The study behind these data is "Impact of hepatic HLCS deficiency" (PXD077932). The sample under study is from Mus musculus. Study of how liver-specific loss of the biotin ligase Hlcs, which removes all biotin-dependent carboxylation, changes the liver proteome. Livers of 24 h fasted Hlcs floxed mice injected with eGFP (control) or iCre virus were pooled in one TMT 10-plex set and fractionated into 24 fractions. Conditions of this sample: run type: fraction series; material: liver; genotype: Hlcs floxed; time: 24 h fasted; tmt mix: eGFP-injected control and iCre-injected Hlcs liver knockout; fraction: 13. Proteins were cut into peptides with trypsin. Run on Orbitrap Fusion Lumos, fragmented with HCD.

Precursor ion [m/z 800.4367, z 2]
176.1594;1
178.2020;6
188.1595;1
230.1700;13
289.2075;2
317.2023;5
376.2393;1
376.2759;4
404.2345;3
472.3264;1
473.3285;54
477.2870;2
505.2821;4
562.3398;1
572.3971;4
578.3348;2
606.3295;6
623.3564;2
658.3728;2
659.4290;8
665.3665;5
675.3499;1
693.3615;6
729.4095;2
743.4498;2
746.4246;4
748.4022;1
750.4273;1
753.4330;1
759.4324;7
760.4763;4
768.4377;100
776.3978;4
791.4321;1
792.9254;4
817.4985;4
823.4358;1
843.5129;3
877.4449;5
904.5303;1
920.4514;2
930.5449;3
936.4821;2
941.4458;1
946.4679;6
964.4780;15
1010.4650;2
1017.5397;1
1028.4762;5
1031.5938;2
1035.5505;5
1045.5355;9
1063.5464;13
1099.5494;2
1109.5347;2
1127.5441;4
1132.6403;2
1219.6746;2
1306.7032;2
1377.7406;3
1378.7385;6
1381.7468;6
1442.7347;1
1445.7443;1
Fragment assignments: {"376.28": "y1+ +K(tmt)", "473.33": "y2+ +P", "572.40": "y3+ +V", "659.43": "y4+ +S", "760.48": "y5+ +T", "317.20": "b1+ +(tmt)-S", "404.23": "b2+ +S", "505.28": "b3+ +T", "606.33": "b4+ +T", "693.36": "b5+ +S", "941.45": "b7+ +M(ox)T", "1028.48": "b8+ +S", "1127.54": "b9+ +V", "743.45": "y5-NH3+", "843.51": "y6-CH4SO+", "930.54": "y7-CH4SO+", "1031.59": "y8-CH4SO+", "1132.64": "y9-CH4SO+", "1219.67": "y10-CH4SO+", "675.35": "b5-H2O+", "776.40": "b6-CH4SO+", "877.44": "b7-CH4SO+", "964.48": "b8-CH4SO+", "1010.47": "b8-H2O+", "1063.55": "b9-CH4SO+", "1109.53": "b9-H2O+", "289.21": "a1+", "376.24": "a2+", "477.29": "a3+", "578.33": "a4+", "665.37": "a5+", "1099.55": "a9+", "768.44": "p-CH4SO++", "791.43": "p-H2O++", "230.17": "cleaved tag"}
Top hit: (tmt)-SSTTSM(ox)TSVPK(tmt) (high)
Modified residues: a TMT 6/10/11-plex tag on the N-terminus, oxidation on M6 and a TMT 6/10/11-plex tag on K11 | Error: -0.2 ppm | Share of listed intensity explained: 77% | Cleavages seen: 10 of 10 | Protein: 26S proteasome non-ATPase regulatory subunit 2 (Psmd2, Q8VDM4) | Taxon: Mus musculus